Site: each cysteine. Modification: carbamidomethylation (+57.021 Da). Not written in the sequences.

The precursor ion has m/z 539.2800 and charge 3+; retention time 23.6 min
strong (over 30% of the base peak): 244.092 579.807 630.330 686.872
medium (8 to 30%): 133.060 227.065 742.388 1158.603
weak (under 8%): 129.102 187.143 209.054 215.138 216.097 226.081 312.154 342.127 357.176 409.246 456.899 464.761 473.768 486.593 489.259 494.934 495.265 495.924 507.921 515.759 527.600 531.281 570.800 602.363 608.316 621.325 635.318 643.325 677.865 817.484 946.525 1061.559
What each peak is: y5 at 602.363 | y7 +SK at 817.484 | y7^2 at 409.246 | y8 +E at 946.525 | y8^2 at 473.768 | y9 +D at 1061.559 | y9^2 at 531.281 | y10 +P at 1158.603 | y10^2 at 579.807 | y11^2 +T at 630.330 | y12^2 +L at 686.872 | b2 +DQ at 244.092 | b3 +L at 357.176 | y1-18 at 129.102 | y8-18^2 at 464.761 | y10-18^2 at 570.800 | y11-18^2 at 621.325 | y12-18^2 at 677.865 | y13-17^2 at 742.388 | b2-18 at 226.081 | b2-17 at 227.065 | a2 at 216.097 | internal LT-28 at 187.143 | internal LT at 215.138 | internal PDE at 342.127
Match: DQLTPDESKERLGK
Estimated probability: 99%
Mods: none; Chemical formula: C67H114N20O26; Bonds covered: 7 of 13; Species: Homo sapiens; Order not fixed by the main ion series: D1-Q2, S8-K9, E10-K14

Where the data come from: Species of origin: Homo sapiens. The method of fragmentation was HCD.